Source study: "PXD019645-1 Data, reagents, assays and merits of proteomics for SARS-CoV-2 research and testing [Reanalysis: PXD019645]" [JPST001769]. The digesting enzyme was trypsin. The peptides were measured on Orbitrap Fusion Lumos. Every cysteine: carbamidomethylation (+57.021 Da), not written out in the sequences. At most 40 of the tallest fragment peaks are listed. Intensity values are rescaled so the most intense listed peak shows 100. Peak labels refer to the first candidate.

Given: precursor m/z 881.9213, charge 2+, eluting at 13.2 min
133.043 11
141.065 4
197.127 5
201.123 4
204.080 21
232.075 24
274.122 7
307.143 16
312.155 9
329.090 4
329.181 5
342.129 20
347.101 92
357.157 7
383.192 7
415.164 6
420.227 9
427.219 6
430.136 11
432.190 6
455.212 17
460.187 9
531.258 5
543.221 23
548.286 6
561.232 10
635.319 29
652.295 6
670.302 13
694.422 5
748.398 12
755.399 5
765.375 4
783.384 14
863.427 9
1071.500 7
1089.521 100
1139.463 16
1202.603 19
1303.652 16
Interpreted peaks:
307.14: y2 +CK
420.23: y3 +L
548.29: y4 +Q
635.32: y5 +S
748.40: y6 +I
863.43: y7 +D
1089.52: y9 +PE
1202.60: y10 +L
1303.65: y11 +T
232.08: b2 +CA
347.10: b3 +D
460.19: b4 +L
561.23: b5 +T
531.26: y4-NH3
329.09: b3-H2O
543.22: b5-H2O
133.04: a1
204.08: a2
432.19: a4
201.12: internal IS
274.12: internal LC
329.18: internal ISQ
342.13: internal PED
455.21: internal LPED
670.30: internal PEDISQ
Candidate peptides:
* CADLTLPEDISQLCK 0.99
Calculated mass: 1761.8277 Da | Error: +0.2 ppm | Explained intensity: 81% | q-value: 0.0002 | Measured neutral mass: 1761.828 Da | Residues whose order the peaks leave open: C1-A2, P7-E8, C14-K15